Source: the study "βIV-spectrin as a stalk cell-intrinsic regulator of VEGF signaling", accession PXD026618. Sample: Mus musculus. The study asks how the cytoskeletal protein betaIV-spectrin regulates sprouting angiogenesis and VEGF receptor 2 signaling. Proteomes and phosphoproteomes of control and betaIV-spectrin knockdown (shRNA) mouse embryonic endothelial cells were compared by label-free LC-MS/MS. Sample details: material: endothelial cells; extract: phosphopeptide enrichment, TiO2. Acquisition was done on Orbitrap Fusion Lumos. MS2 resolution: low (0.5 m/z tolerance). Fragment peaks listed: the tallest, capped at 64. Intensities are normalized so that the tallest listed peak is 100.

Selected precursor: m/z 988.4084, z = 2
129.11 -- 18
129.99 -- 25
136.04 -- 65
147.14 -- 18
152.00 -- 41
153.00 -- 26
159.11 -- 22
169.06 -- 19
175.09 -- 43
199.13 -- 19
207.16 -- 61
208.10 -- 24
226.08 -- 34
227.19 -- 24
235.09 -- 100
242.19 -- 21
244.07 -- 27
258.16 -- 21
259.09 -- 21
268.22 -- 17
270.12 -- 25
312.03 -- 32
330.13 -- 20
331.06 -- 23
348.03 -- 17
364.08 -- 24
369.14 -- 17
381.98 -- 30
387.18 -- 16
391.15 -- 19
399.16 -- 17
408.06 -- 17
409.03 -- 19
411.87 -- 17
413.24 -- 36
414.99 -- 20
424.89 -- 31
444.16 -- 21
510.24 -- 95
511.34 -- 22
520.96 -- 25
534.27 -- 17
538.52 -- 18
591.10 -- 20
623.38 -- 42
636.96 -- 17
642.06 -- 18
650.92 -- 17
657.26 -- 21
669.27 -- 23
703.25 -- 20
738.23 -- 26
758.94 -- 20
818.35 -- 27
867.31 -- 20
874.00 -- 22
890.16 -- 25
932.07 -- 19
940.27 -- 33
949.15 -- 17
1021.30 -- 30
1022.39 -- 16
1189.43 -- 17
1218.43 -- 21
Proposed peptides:
1. SFENIS[+79.9663]VDS[+79.9663]VDLPHEK (confident)
Modified residues: phosphorylation on S6 and phosphorylation on S9
Formula: C79H124N20O35P2
Mass error: +0.5 ppm
Protein match: Rho GTPase-activating protein 29 (Arhgap29, Q8CGF1)
Species: Mus musculus
Residues whose order the peaks leave open: S1-F2, N4-S6, V7-V10, H14-E15
Fragment assignments:
m/z 129.11: y1-H2O
m/z 147.14: y1
m/z 207.16: a2
m/z 235.09: b2
m/z 258.16: y2-H2O
m/z 259.09: y2-NH3
m/z 364.08: b3
m/z 413.24: y3
m/z 510.24: y4
m/z 511.34: y4 M+1
m/z 623.38: y5
m/z 738.23: y6
m/z 1218.43: y10